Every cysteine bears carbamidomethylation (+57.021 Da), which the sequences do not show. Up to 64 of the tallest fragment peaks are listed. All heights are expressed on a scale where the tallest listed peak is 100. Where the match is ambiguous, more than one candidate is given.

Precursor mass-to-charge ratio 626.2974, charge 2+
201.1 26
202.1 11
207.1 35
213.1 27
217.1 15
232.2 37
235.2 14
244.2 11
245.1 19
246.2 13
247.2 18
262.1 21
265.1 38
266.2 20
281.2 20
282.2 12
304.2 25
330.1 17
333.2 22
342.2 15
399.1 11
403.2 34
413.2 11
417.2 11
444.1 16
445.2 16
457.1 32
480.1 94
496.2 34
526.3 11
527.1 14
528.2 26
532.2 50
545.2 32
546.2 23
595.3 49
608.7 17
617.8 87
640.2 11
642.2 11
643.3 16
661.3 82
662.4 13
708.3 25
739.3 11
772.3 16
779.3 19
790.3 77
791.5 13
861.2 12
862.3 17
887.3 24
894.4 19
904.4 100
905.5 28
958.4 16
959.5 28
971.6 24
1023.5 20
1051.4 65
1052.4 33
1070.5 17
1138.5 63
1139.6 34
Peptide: LSFNEEEVER
How sure: firm, 99%
Lower-ranked matches: none found
PTMs: none | Elemental formula: C53H82N14O21 | Theoretical neutral mass: 1250.5779 Da | Mass error: +1.9 ppm | Bond coverage: 8 of 9 | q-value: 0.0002
Identified fragments:
304.2 → y2
403.2 → y3
532.2 → y4
661.3 → y5
790.3 → y6
904.4 → y7
1051.4 → y8
526.3 → y8 2+
1138.5 → y9
201.1 → b2
643.3 → y5-H2O
772.3 → y6-H2O
887.3 → y7-NH3
330.1 → b3-H2O
444.1 → b4-H2O
662.4 → y5 M+1
791.5 → y6 M+1
905.5 → y7 M+1
1052.4 → y8 M+1
1139.6 → y9 M+1

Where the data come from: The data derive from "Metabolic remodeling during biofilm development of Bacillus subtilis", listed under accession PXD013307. The sample originates from Bacillus subtilis subsp. subtilis NCIB 3610 = ATCC 6051 = DSM 10. Experimental condition: strain: NCIB 3610; material: pellicle biofilm cells; time: 32 h. Peptides were generated by digestion with trypsin. Fragmentation = HCD. Fragment tolerance: 0.5 m/z.